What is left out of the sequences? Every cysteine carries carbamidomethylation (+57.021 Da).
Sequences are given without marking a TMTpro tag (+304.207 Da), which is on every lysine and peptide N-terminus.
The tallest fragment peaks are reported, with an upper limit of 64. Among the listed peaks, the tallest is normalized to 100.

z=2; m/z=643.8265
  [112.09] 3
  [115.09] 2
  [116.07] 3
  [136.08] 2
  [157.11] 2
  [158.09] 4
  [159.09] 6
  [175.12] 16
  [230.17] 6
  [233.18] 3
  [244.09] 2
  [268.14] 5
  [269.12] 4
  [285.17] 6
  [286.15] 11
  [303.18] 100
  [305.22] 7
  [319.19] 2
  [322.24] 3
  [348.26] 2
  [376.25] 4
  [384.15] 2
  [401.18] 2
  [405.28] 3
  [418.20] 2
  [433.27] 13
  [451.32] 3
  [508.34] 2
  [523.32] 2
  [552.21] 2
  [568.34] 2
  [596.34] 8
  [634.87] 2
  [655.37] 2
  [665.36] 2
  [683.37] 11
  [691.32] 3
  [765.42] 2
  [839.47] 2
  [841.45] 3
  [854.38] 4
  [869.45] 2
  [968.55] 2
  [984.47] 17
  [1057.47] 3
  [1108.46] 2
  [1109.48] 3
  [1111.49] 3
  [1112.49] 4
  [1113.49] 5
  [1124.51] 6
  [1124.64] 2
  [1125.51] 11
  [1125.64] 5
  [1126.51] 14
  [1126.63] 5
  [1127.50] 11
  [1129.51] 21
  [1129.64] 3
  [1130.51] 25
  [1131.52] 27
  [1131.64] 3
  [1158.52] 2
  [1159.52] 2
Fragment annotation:
  175.12 y1 +R
  303.18 y2 +Q
  418.20 y3 +D
  691.32 y5 +SW
  854.38 y6 +Y
  433.27 b1 +Q
  596.34 b2 +Y
  683.37 b3 +S
  869.45 b4 +W
  984.47 b5 +D
  157.11 y1-H2O
  158.09 y1-NH3
  285.17 y2-H2O
  286.15 y2-NH3
  401.18 y3-NH3
  665.36 b3-H2O
  405.28 a1
  568.34 a2
  655.37 a3
  841.45 a4
  244.09 internal DQ
  552.21 internal YSWD
  112.09 imm. R-NH3
  136.08 imm. Y
  159.09 imm. W
  305.22 cleaved tag
Plausible peptides:
- QYSWDQR [99%]
Chemical formula: C51[13C]7H84N14[15N]2O17; Monoisotopic mass: 1285.6376 Da; Mass error: +0.7 ppm; Explained intensity: 53%; Bonds covered: 6 of 6; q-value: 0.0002; Source protein: Protein XRP2 (RP2, O75695); Residues: 26-32; Protein's organism: Homo sapiens; Observed mass: 1285.638 Da

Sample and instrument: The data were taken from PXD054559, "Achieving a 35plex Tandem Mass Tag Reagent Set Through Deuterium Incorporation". The origin of the sample is Homo sapiens. The proteins underwent trypsin digestion. Fragmentation: HCD.